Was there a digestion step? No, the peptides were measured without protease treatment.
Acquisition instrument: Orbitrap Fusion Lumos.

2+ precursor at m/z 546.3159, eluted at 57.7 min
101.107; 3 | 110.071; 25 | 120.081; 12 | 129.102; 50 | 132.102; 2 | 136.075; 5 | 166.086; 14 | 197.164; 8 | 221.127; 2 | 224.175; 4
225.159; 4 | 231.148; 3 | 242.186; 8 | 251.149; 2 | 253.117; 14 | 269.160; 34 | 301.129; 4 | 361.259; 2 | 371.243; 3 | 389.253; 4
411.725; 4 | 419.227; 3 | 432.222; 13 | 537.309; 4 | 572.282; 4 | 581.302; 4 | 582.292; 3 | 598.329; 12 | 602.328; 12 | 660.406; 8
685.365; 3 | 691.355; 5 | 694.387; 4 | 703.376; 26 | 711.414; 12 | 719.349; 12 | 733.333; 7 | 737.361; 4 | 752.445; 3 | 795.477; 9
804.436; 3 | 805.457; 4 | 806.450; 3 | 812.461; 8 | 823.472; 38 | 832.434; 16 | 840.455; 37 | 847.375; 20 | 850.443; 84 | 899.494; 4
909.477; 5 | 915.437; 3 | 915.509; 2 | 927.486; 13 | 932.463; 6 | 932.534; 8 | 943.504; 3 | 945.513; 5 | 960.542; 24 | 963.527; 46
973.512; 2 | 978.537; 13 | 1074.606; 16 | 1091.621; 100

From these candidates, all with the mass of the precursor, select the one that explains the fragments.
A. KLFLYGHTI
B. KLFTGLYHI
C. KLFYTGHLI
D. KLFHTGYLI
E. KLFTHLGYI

B, KLFTGLYHI. b and y ions matched: 7 for A, 11 for B, 7 for C, 7 for D and 8 for E.

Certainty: very high
Assigned peaks: {"y1": 132.102, "y2": 269.160, "y3": 432.222, "y5": 602.328, "y6": 703.376, "y7": 850.443, "y8": 963.527, "b2": 242.186, "b3": 389.253, "b6": 660.406, "b7": 823.472, "y2-18": 251.149, "y6-18": 685.365, "y7-18": 832.434, "y8-18": 945.513, "b2-18": 224.175, "b2-17": 225.159, "b3-18": 371.243, "b7-18": 805.457, "b7-17": 806.450, "b8-17": 943.504, "a1": 101.107, "a3": 361.259, "a7": 795.477, "precursor-18(2+)": 537.309, "precursor": 1091.621, "internal YH": 301.129, "internal LFTG": 419.227, "H immonium": 110.071, "F immonium": 120.081, "Y immonium": 136.075}